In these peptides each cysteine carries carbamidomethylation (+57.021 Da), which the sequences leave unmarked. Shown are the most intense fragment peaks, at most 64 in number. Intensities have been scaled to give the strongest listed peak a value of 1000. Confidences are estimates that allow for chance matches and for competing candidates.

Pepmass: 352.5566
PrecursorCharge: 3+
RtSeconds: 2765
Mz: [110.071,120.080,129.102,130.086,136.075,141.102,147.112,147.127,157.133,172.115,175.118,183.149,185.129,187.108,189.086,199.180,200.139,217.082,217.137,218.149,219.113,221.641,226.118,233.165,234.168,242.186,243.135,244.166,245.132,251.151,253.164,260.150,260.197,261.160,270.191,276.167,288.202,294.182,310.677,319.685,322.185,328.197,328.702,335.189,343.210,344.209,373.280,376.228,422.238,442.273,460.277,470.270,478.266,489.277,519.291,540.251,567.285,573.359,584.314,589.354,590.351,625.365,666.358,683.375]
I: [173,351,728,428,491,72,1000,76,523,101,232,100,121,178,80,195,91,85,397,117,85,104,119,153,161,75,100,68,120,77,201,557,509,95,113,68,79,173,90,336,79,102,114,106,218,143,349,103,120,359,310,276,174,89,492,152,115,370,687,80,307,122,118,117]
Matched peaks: 147.112 y(1), 129.102 y(1)-H2O, 584.314 b(5), 260.197 y(2), 130.086 y(1)-NH3, 442.273 a(4), 373.280 y(3), 470.270 b(4), 253.164 b(2)-NH3, 666.358 b(6)-NH3, 683.375 b(6), 567.285 b(5)-NH3, 270.191 b(2), 242.186 y(2)-H2O
Call: LRAENVLLK
Conf.: 0.99
Molecular formula: C47H86N14O13 | Calculated monoisotopic mass: 1054.6499 Da | Mass error: -1.8 ppm | Explained intensity: 36% | Order taken from the database: L1-R2, A3-E4

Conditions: The specimen is from Cricetulus griseus. Experimental condition: strain: CHO-K1 (monoclonal antibody producing); material: cells; medium: SFM-II; treatment: 37 °C (no shift). Protein digestion was performed with trypsin. The peptide ions were fragmented by HCD; the mass spectrometer was Orbitrap Eclipse.